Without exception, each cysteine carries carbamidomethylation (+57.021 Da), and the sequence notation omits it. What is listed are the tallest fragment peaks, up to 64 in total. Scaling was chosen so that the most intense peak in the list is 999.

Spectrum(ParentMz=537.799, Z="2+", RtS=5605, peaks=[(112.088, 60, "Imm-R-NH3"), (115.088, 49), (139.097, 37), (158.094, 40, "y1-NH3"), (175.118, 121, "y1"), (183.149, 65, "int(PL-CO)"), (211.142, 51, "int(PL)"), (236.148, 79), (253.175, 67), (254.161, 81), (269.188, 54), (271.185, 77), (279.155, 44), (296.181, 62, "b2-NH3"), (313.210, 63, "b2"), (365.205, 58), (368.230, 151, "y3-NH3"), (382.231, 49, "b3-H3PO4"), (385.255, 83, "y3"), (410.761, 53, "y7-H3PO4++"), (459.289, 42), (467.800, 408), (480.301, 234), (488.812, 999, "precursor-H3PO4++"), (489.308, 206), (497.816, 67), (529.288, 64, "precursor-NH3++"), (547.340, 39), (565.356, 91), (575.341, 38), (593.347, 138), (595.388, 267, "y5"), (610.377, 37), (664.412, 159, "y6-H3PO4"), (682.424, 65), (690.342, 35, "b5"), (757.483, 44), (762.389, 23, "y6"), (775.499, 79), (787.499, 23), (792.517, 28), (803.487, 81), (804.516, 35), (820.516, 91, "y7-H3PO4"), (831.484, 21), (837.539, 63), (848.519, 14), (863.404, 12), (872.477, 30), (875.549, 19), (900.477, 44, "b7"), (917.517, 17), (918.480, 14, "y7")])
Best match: RRS[Phospho]PLPLR
Confidence: almost certain
Other candidates: nothing close
Modified residues: phosphorylation on S3
Theoretical neutral mass: 1073.5859 Da
Share of listed intensity explained: 51%
Observed mass: 1073.583 Da

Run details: Species sampled: Arabidopsis thaliana. Proteins were cut into peptides with trypsin. MS instrument: TripleTOF 5600.